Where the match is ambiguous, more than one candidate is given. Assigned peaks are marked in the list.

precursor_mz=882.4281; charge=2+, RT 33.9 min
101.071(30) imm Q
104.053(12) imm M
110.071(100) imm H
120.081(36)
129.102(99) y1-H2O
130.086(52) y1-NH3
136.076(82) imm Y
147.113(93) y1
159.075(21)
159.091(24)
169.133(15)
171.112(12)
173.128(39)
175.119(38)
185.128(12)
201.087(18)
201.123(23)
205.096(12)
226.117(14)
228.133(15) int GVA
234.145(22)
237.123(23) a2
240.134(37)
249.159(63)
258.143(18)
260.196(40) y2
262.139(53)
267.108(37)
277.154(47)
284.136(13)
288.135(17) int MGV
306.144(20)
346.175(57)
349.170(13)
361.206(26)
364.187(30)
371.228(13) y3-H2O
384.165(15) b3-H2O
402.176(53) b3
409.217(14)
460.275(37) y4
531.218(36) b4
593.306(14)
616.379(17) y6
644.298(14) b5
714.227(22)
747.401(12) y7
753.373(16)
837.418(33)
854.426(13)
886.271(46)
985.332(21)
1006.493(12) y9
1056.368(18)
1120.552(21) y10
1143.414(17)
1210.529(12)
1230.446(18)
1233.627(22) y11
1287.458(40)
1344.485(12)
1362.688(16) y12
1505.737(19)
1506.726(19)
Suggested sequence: TYHELNMQMGVAELK
P(correct): 99%
Modified residues: none
Mass error: +1.9 ppm
Matched intensity: 45%
Bond coverage: 9 of 14
Protein match: Uncharacterized protein (PCOR1329_LOCUS30312, A0ABN9SKF3)
Residues: 420-434
Measured neutral mass: 1762.842 Da

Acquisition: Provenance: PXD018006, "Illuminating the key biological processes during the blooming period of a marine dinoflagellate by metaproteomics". This sample is of Prorocentrum donghaiense origin. Recorded for this sample: material: cells (field phytoplankton); setting: coastal sea, dinoflagellate bloom area; extract: tryptic peptides, high-pH reversed-phase fraction. Enzyme: trypsin. Acquisition: HCD on Q Exactive HF.